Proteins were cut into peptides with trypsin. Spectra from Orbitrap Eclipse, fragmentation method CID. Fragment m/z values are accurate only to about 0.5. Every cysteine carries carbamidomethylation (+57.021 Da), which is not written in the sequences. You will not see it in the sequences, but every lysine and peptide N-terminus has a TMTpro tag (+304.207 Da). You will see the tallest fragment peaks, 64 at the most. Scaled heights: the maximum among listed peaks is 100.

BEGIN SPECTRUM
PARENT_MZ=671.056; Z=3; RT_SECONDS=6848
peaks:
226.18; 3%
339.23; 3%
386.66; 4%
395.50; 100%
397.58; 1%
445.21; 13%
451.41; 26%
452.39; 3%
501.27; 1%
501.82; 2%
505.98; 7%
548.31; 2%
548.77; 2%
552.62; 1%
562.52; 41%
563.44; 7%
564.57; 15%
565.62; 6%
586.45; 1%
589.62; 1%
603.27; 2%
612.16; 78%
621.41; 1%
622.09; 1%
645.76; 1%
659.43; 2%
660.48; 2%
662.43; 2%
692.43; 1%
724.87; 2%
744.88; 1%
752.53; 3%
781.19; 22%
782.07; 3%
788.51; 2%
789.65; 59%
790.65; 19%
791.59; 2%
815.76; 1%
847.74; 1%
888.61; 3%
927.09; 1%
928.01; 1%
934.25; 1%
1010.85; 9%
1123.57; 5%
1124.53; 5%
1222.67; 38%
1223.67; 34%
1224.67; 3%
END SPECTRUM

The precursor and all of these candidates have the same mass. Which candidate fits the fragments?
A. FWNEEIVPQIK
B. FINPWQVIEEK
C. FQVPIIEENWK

A
The matched b and y ions number 13 for A, 4 for B and 3 for C.

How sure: confident, 99%
Peak assignments: 451.41 y1 | 226.18 y1^2 | 564.57 y2 | 789.65 y4 | 395.50 y4^2 | 888.61 y5 | 445.21 y5^2 | 752.53 b3 | 1010.85 b5 | 505.98 b5^2 | 1123.57 b6 | 562.52 b6^2 | 1222.67 b7 | 612.16 b7^2 | 724.87 b9^2 | 781.19 b10^2 | 565.62 y2 iso1 | 790.65 y4 iso1 | 1223.67 b7 iso1